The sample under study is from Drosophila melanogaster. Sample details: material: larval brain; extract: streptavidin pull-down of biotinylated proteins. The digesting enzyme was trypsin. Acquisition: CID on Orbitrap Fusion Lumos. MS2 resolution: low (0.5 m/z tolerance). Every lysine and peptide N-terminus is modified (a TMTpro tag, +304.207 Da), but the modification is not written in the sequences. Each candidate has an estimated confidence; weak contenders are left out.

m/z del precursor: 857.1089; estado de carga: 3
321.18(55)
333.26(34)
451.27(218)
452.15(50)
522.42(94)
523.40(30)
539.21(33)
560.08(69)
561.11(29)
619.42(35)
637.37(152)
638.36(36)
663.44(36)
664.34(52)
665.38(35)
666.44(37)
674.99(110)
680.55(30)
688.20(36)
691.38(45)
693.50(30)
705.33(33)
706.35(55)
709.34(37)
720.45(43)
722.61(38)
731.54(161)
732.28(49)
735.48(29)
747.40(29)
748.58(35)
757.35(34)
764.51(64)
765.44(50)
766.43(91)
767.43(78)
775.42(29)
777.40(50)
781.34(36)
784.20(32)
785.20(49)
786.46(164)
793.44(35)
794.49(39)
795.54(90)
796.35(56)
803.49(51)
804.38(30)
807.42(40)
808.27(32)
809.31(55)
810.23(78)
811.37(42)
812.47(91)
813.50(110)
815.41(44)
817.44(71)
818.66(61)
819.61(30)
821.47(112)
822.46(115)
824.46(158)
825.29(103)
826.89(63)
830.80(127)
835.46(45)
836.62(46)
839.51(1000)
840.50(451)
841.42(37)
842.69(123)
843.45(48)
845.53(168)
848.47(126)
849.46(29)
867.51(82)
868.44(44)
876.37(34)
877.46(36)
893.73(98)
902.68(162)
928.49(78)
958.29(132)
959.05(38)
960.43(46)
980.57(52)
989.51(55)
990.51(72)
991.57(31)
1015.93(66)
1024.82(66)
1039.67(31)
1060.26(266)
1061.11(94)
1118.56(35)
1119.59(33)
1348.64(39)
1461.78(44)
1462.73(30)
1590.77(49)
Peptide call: AQNEELEDDLQLTEDAK
Estimated confidence: 0.90
Close rivals: none in contention
Formula: C96[13C]14H179N23[15N]4O42
Calculated monoisotopic mass: 2568.3052 Da
Error: -0.1 ppm
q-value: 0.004
Species: Drosophila melanogaster
Order not fixed by the main ion series: A1-E4
Labelled peaks: 1060.26 is b16++, 451.27 is y1, 786.46 is b11-H2O++, 902.68 is b13++, 731.54 is b10++, 637.37 is y3, 958.29 is b14-H2O++, 848.47 is a5, 674.99 is b9++, 893.73 is b13-H2O++, 522.42 is y2, 766.43 is y4, 795.54 is b11++, 867.51 is y5, 989.51 is b6, 980.57 is y6, 452.15 is y1 isotope, 868.44 is y5 isotope, 1461.78 is b10, 1348.64 is b9, 638.36 is y3 isotope, 1118.56 is b7, 876.37 is b5, 1462.73 is b10 isotope, 523.40 is y2 isotope, 747.40 is b4